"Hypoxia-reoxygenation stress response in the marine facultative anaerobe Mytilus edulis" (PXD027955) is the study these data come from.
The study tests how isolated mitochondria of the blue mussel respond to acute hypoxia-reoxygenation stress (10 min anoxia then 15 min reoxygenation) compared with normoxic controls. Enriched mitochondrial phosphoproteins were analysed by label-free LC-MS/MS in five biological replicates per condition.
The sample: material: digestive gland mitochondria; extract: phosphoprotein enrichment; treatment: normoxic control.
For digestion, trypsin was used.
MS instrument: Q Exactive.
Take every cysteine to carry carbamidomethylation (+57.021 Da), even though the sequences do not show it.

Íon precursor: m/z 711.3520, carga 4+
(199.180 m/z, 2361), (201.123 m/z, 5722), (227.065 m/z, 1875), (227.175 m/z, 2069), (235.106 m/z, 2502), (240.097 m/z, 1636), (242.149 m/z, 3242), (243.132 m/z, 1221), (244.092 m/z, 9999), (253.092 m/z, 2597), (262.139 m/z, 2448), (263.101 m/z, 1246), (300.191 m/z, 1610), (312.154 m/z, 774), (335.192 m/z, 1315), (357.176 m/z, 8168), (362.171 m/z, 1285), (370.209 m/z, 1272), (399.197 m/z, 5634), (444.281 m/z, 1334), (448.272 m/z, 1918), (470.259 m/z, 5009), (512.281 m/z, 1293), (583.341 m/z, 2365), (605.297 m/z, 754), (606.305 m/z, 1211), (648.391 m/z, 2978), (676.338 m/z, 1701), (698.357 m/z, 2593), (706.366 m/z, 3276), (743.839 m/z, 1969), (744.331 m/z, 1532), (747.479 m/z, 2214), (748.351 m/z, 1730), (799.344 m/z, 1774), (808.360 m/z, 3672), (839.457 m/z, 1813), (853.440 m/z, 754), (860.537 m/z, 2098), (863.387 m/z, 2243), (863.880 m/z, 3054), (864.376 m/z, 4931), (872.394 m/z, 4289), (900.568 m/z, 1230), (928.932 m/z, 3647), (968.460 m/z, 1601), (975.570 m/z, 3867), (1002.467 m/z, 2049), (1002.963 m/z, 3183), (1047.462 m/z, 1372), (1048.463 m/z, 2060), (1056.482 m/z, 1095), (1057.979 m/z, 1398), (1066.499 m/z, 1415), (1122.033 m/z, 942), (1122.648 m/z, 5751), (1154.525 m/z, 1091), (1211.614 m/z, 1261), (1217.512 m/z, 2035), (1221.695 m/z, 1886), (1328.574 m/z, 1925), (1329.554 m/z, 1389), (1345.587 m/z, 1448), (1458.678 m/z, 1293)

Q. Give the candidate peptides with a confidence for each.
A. DQLLLQQFLQECDELRDWLHDK
Posterior probability: 99%

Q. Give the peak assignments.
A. 199.180 internal LL-CO, 227.065 b2-NH3, 227.175 internal LL, 242.149 internal QL, 243.132 internal EL, 244.092 b2, 253.092 internal HD, 262.139 y2, 357.176 b3, 370.209 internal LQQ, 399.197 y3, 470.259 b4, 512.281 y4, 583.341 b5, 606.305 y9++, 698.357 y5, 743.839 y11++, 808.360 y12++, 839.457 b7, 863.387 y13-H2O++, 863.880 y13-NH3++, 864.376 y13-NH3++ iso1, 872.394 y13++, 928.932 y14++, 1002.467 y15++, 1002.963 y15++ iso1, 1057.979 y16-NH3++, 1066.499 y16++, 1211.614 y9